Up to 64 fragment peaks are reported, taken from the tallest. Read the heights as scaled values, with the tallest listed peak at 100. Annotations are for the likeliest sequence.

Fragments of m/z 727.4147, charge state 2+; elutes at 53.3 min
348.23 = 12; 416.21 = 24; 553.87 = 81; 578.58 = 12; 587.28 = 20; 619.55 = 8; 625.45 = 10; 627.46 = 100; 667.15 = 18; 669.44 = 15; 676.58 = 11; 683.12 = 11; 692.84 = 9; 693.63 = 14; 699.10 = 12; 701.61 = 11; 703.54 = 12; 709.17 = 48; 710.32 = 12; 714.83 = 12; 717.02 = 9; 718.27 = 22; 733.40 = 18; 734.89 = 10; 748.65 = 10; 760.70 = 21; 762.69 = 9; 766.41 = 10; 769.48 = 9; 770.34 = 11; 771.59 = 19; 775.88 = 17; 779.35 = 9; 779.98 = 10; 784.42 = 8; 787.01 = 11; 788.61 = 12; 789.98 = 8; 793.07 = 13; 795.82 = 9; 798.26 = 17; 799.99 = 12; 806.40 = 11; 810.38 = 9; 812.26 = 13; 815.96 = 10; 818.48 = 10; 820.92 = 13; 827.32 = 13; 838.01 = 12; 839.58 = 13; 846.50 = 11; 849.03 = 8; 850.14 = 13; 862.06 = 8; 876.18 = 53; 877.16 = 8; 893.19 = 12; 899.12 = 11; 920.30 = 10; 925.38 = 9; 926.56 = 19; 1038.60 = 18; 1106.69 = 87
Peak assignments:
b3	348.23
y4	416.21
y10++	553.87
y11++	627.46
y6	676.58
parent-H2O++	718.27
y7	733.40
y8	846.50
b8	925.38
b9	1038.60
y10	1106.69
Putative IDs:
* SLFPYIGFLPATK (confidence 99%)
Monoisotopic mass: 1452.8017 Da
Explained intensity: 36%
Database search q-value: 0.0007
Residues whose order the peaks leave open: S1-L2, P4-Y5, P10-K13

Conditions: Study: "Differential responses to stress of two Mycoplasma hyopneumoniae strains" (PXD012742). The study's record names Mesomycoplasma hyopneumoniae J and Mesomycoplasma hyopneumoniae 7448. The sample: strain: 7448; treatment: control (no stress). The digesting enzyme was trypsin. Run on LTQ Orbitrap Elite, fragmented with CID. Fragments were measured at unit resolution, so match them within 0.5 m/z.